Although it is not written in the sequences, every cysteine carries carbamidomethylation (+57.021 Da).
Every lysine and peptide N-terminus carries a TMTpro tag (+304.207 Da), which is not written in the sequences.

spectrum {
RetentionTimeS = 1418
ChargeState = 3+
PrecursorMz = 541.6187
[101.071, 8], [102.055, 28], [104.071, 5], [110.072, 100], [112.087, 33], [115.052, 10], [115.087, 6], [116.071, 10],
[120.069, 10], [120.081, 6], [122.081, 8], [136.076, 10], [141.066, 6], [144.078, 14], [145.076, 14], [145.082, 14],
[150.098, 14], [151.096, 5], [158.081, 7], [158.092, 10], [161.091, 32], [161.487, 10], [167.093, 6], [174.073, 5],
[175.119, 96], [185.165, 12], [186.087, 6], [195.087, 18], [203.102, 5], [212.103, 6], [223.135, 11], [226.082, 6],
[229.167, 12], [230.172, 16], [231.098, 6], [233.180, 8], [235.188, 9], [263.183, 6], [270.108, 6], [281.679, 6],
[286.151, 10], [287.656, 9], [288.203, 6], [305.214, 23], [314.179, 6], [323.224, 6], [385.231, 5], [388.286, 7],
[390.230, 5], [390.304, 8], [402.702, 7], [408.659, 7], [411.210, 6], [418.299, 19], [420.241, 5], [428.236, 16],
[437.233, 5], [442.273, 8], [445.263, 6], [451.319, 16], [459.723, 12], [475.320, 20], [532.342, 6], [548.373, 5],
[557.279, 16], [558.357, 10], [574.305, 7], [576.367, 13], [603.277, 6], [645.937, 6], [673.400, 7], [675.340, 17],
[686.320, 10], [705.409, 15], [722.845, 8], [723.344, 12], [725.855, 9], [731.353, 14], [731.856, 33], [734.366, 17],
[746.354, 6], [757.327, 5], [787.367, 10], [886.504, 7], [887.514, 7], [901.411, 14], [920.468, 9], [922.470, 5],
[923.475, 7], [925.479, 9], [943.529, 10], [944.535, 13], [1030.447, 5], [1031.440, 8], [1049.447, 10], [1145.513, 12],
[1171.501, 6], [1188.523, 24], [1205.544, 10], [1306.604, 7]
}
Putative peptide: IGTENTEENRR
Match probability: 0.99
Modifications: only the fixed ones
Chemical formula: C59[13C]7H112N20[15N]2O25
Monoisotopic mass: 1621.8345 Da
Backbone bonds with an ion: 8 of 10
Protein's organism: Homo sapiens
Observed mass: 1621.834 Da
Specificity: one end was not made by the enzyme
Order not shown by the fragments: T6-E7, N9-R10
Explained peaks: {"102.055": "immonium E", "112.087": "immonium R-NH3", "158.092": "y1-NH3", "175.119": "y1", "223.135": "y3++", "287.656": "y4++", "305.214": "tag ion", "390.304": "a1", "402.702": "y6++", "418.299": "b1", "428.236": "y3-NH3", "445.263": "y3", "459.723": "y7++", "475.320": "b2", "548.373": "a3", "557.279": "y4-NH3", "558.357": "b3-H2O", "574.305": "y4", "576.367": "b3", "603.277": "y10++", "686.320": "y5-NH3", "705.409": "b4", "787.367": "y6-NH3", "901.411": "y7-NH3", "1030.447": "y8-NH3", "1188.523": "y10-NH3", "1205.544": "y10"}

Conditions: Sample: Homo sapiens. Conditions of this sample: strain: HEK293; material: cells; fraction: 2. Proteolytic enzyme: trypsin. Note that the data were acquired on Q Exactive with HCD fragmentation.